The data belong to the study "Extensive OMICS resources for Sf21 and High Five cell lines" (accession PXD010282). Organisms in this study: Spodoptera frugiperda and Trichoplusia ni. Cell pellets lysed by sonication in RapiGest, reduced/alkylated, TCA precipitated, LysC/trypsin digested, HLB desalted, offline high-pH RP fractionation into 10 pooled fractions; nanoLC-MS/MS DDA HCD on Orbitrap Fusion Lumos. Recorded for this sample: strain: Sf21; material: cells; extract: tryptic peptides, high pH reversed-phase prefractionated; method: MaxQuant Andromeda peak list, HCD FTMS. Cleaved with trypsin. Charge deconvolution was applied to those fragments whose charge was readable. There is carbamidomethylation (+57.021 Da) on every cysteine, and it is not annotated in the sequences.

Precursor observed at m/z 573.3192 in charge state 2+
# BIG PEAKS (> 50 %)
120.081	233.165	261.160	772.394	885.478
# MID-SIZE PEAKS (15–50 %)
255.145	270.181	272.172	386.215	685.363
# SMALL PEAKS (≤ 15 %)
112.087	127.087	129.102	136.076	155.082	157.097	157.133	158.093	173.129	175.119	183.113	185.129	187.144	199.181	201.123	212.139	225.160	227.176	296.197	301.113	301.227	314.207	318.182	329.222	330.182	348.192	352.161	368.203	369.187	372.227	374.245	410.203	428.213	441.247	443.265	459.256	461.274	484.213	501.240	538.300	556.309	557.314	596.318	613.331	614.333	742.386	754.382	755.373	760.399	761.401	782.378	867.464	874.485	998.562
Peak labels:
y1 +R 175.119
y2 +P 272.172
y3 +N 386.215
y4 +D 501.240
y6 +LA 685.363
y7 +S 772.394
y8 +L 885.478
y9 +L 998.562
b2 +FL 261.160
b3 +L 374.245
b4 +S 461.274
y1-NH3 158.093
y2-NH3 255.145
y3-H2O 368.203
y3-NH3 369.187
y4-NH3 484.213
y7-H2O 754.382
y7-NH3 755.373
y8-H2O 867.464
b4-H2O 443.265
a2 233.165
internal LA-CO 157.133
internal LS-CO 173.129
internal LS-H2O 183.113
internal LA 185.129
internal LL-CO 199.181
internal LS 201.123
internal LL 227.176
internal LLS-H2O 296.197
internal ADN 301.113
internal LLS 314.207
imm R-NH3 112.087
imm F 120.081
Best match: FLLSLADNPR (confidence 0.98)
Explained intensity: 82%
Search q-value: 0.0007